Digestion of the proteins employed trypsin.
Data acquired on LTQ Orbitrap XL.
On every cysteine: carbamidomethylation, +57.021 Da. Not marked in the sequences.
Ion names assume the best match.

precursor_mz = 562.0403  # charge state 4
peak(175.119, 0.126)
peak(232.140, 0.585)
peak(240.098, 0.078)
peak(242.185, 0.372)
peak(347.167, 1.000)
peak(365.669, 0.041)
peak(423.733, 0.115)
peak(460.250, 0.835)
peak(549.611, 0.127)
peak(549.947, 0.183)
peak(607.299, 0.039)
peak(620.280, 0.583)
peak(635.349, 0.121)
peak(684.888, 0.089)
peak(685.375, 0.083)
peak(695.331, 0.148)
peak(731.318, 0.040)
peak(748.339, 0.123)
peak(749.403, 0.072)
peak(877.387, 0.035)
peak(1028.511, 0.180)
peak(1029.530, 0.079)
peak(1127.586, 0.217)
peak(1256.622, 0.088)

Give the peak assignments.
175.119 y1 | 232.140 y2 | 347.167 y3 | 460.250 y4 | 620.280 y5 | 748.339 y6 | 877.387 y7 | 242.185 b2 | 635.349 b11(2+) | 684.888 b12(2+) | 749.403 b13(2+) | 731.318 y6-NH3

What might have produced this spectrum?
LKPGQKPQQTYVEQCLN[Deamidated]GR
How sure: 0.99

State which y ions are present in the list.
y1, y2, y3, y4, y5, y6 and y7.

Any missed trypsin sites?
Count: 0.

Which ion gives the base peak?
m/z: 347.167 | Ion: y3 | Description: the last 3 residues (NGR), charge 1+